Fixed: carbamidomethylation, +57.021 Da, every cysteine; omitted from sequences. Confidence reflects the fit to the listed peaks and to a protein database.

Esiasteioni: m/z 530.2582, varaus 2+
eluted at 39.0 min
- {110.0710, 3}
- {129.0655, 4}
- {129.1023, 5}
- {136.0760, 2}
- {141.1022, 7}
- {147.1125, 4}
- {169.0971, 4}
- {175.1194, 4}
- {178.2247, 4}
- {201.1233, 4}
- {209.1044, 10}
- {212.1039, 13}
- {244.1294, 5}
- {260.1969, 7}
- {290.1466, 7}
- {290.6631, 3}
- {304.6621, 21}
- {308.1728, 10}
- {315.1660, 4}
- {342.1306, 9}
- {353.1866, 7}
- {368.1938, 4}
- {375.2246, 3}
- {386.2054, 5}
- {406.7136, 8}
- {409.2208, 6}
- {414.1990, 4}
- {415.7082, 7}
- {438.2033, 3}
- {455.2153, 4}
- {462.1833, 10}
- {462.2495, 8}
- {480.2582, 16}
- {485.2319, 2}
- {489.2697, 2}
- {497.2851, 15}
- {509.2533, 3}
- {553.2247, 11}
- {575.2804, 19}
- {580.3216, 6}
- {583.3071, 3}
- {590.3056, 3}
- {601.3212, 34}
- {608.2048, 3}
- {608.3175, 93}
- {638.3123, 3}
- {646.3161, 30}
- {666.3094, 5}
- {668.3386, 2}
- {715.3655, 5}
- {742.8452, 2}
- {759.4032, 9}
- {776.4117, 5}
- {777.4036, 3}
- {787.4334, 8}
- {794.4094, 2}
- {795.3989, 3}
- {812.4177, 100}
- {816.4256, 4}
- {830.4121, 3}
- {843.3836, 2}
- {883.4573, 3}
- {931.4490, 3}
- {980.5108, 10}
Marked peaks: 175.1194: y1 +R, 290.1466: y2 +D, 575.2804: y5 +LGD, 646.3161: y6 +A, 759.4032: y7 +L, 816.4256: y8 +G, 931.4490: y9 +N[Deamidated], 129.0655: b2 +AG, 414.1990: b5 +N[Deamidated]GL, 485.2319: b6 +A, 638.3123: b8-NH3, 386.2054: a5
Best candidate: AGN[Deamidated]GLALGDDR (prob. 0.90)
Formula: C42H70N14O18
Error: +2.4 ppm
Explained intensity: 15%
Backbone bonds with an ion: 7 of 10
Measured neutral mass: 1058.502 Da
Order not shown by the fragments: A1-G2, L7-D9

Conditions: Proteins were proteolysed with trypsin. Mass spectrometer Orbitrap Fusion Lumos, fragmentation HCD.